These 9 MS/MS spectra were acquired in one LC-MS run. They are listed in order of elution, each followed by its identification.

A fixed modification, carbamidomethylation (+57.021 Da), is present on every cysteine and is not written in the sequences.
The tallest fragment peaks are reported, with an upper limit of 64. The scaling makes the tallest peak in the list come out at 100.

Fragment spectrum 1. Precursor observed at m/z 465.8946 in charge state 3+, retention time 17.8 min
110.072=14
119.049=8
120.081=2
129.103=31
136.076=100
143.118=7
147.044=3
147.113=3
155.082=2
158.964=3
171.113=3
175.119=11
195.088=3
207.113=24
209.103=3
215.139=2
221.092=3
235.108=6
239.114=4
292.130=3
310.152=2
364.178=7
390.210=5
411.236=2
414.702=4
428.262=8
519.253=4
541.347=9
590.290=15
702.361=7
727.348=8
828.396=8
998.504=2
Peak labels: y1 = 175.119; y3 = 390.210; y4 = 519.253; y5 = 590.290; y6 = 727.348; y6^2 = 364.178; y7 = 828.396; y7^2 = 414.702; y9 = 998.504; b2 = 235.108; a2 = 207.113; GI-CO internal = 143.118; GI internal = 171.113; HA internal = 209.103; IT internal = 215.139; YG internal = 221.092; TH internal = 239.114; AYG internal = 292.130; THA internal = 310.152; imm(H) = 110.072; imm(Y) = 136.076
Assignment: YAYGITHAESQR
Chance of being right: 99%

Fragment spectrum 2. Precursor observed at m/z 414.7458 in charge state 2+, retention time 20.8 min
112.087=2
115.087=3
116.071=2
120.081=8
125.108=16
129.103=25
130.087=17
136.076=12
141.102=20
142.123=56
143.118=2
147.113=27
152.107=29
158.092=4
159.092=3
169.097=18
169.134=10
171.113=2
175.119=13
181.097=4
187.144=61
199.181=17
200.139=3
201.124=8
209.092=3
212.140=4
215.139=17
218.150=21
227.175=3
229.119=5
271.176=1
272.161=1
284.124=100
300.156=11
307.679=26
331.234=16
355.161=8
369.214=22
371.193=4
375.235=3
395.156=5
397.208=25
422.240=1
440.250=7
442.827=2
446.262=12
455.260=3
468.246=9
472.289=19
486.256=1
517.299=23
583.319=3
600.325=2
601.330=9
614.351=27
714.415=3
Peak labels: y1 = 147.113; y2 = 218.150; y3 = 331.234; y4 = 446.262; y5 = 517.299; y6 = 614.351; y6^2 = 307.679; b2 = 215.139; y1-H2O = 129.103; y1-NH3 = 130.087; y2-H2O = 200.139; y2-NH3 = 201.124; a2 = 187.144; PAD internal = 284.124; ADL internal = 300.156; ADLA internal = 371.193; PADL internal = 397.208; PADLA internal = 468.246
Assignment: LTPADLAK
Chance of being right: 99%

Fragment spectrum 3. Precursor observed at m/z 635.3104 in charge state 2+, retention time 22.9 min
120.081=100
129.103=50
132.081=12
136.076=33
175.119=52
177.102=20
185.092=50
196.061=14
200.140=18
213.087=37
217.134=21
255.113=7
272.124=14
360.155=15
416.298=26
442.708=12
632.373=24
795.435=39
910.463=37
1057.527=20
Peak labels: y1 = 175.119; y3 = 416.298; y5 = 632.373; y6 = 795.435; y7 = 910.463; y8 = 1057.527; b2 = 213.087; b3 = 360.155; a2 = 185.092; imm(F) = 120.081; imm(Y) = 136.076
Assignment: DPFDYTDLKR
Chance of being right: 99%

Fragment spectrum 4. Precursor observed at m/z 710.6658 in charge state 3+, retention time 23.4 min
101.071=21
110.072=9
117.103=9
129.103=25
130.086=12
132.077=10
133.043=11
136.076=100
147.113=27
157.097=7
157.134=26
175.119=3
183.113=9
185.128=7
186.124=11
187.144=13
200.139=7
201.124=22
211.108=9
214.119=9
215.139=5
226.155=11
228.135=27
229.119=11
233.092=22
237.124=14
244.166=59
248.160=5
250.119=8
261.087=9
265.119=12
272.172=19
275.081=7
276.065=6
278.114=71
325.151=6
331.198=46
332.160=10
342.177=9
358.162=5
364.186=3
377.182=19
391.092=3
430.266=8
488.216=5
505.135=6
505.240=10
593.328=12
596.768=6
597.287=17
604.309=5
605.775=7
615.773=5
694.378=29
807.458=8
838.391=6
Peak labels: y1 = 147.113; y2 = 244.166; y3 = 331.198; y4 = 430.266; y5 = 593.328; y6 = 694.378; y7 = 807.458; b2 = 278.114; b3 = 377.182; b4 = 505.240; b5 = 604.309; y1-H2O = 129.103; y1-NH3 = 130.086; y2-H2O = 226.155; y3-H2O^2 = 157.097; b2-NH3 = 261.087; b4-NH3 = 488.216; a2 = 250.119; NV-CO internal = 186.124; TI-CO internal = 187.144; VQ-CO internal = 200.139; NV internal = 214.119; TI internal = 215.139; VQ internal = 228.135; TY-CO internal = 237.124; TY internal = 265.119; NC internal = 275.081; CD internal = 276.065; NVQ internal = 342.177; TYV internal = 364.186; CDD internal = 391.092; NCDD internal = 505.135; imm(Q) = 101.071; imm(C(cam)) = 133.043; imm(Y) = 136.076
Assignment: YNVQVNCDDNTITYVSPK
Chance of being right: 99%

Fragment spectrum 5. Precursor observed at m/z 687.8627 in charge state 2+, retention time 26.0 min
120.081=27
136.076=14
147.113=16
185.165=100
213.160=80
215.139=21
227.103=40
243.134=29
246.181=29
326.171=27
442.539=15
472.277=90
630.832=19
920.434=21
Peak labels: y1 = 147.113; y2 = 246.181; y4 = 472.277; y8 = 920.434; b2 = 213.160; a2 = 185.165; IE-CO internal = 215.139; PE internal = 227.103; IE internal = 243.134; PEV internal = 326.171; imm(F) = 120.081
Assignment: IVIEAFDDPEVK
Chance of being right: 90%

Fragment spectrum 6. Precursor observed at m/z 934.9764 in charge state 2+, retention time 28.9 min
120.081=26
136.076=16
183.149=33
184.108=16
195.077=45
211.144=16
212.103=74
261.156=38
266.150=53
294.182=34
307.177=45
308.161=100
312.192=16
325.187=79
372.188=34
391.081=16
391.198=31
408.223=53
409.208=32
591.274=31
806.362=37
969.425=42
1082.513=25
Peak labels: y2 = 261.156; y5 = 591.274; y7 = 806.362; y8 = 969.425; y9 = 1082.513; b2 = 212.103; b3 = 325.187; y3-NH3 = 372.188; b2-NH3 = 195.077; b3-H2O = 307.177; b3-NH3 = 308.161; b4-H2O = 408.223; b4-NH3 = 409.208; a2 = 184.108; PL-CO internal = 183.149; PL internal = 211.144; PLT-H2O internal = 294.182; PLT internal = 312.192; LYN internal = 391.198; imm(F) = 120.081; imm(Y) = 136.076
Assignment: NPLTFTLLYNTSDQNK
Chance of being right: 90%

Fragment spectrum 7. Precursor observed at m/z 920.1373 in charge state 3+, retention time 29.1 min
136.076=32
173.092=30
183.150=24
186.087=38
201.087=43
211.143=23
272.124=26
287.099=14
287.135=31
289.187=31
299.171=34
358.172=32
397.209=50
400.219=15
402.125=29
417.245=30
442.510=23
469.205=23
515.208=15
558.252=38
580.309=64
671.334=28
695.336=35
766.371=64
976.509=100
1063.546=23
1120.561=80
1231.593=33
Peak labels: y3 = 289.187; y4 = 417.245; y5 = 580.309; y6 = 695.336; y7 = 766.371; y9 = 976.509; y10 = 1063.546; y11 = 1120.561; b2 = 201.087; b3 = 272.124; b6 = 558.252; b7 = 671.334; y4-NH3 = 400.219; y12-NH3 = 1231.593; b5-H2O = 469.205; a2 = 173.092; PL-CO internal = 183.150; NA internal = 186.087; PL internal = 211.143; DNG internal = 287.099; ATN internal = 287.135; NAI internal = 299.171; ATNA internal = 358.172; PLAD internal = 397.209; DNGD internal = 402.125; imm(Y) = 136.076
Assignment: AEATNAILVDNGDLIQGSPLADYQAAK
Chance of being right: 90%

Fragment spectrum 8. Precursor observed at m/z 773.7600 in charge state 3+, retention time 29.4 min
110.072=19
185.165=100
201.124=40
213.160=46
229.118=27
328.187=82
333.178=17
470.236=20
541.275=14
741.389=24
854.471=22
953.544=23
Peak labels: y3 = 333.178; y4 = 470.236; y5 = 541.275; y7 = 741.389; y8 = 854.471; y9 = 953.544; b2 = 213.160; b3 = 328.187; a2 = 185.165; LS internal = 201.124; ID internal = 229.118; imm(H) = 110.072
Assignment: VIDIIEGAVNNEVVLSLAHGEK
Chance of being right: 90%

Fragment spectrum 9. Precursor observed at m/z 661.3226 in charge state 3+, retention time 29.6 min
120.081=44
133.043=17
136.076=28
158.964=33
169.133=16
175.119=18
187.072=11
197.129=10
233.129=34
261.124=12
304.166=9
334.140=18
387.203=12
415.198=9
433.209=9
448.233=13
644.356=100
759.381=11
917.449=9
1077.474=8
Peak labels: y1 = 175.119; y3 = 448.233; y5 = 644.356; y6 = 759.381; y8 = 917.449; y9 = 1077.474; b2 = 187.072; b3 = 334.140; b4 = 433.209; b4-H2O = 415.198; PV-CO internal = 169.133; PV internal = 197.129; PY-CO internal = 233.129; PY internal = 261.124; GFV internal = 304.166; imm(F) = 120.081; imm(C(cam)) = 133.043; imm(Y) = 136.076
Assignment: EGFVVLPYCSADPVLCR
Chance of being right: 99%

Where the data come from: Proteins were digested with trypsin. Instrument | Q Exactive.